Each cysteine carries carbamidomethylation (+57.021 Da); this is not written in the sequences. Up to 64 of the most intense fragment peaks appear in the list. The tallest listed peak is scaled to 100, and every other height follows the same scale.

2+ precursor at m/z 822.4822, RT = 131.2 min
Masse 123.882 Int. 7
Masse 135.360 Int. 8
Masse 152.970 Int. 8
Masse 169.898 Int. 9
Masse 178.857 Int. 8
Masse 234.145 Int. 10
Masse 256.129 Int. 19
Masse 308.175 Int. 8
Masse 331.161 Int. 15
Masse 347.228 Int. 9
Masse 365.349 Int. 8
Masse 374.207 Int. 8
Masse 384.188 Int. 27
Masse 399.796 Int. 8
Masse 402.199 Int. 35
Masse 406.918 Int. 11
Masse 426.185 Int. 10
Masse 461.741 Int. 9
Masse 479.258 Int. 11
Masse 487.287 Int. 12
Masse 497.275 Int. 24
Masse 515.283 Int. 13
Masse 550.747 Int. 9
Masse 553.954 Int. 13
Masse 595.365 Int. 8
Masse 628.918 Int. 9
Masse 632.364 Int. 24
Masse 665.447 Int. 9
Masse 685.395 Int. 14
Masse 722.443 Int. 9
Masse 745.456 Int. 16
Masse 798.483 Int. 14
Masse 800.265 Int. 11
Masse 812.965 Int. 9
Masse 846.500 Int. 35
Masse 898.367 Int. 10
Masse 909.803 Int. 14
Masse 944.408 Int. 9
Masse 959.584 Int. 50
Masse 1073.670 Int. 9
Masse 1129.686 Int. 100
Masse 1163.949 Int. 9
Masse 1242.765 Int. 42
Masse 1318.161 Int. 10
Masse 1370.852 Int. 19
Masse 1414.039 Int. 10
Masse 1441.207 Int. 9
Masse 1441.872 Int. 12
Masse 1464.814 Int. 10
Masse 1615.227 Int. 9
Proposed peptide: TTAGALGLLTLDGIISK
Posterior probability: 0.99
Close rivals: -
Elemental formula: C73H130N18O24; Error: -0.4 ppm; Matched intensity: 64%; Bonds covered: 11 of 16; Source protein: Mitochondrial outer membrane protein OM14 (OM14, P38325); Protein's organism: Saccharomyces cerevisiae; Peptide ends: one end was not made by the enzyme
Explained peaks:
y2	234.145
y3	347.228
y6	632.364
y7	745.456
y8	846.500
y9	959.584
y11	1129.686
y12	1242.765
y14	1370.852
y15	1441.872
b4	331.161
b5	402.199
b6	515.283
b8	685.395
b9	798.483
b3-H2O	256.129
b5-H2O	384.188
b6-H2O	497.275
a5	374.207
a6	487.287

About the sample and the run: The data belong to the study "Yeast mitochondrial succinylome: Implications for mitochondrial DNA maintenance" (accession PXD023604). Organism: Saccharomyces cerevisiae. The sample: material: mitochondria (mitoplasts); genotype: wild type; extract: anti-succinyllysine enrichment. Peptides were generated by digestion with trypsin. Fragmentation was carried out by HCD, with LTQ Orbitrap Elite as the instrument.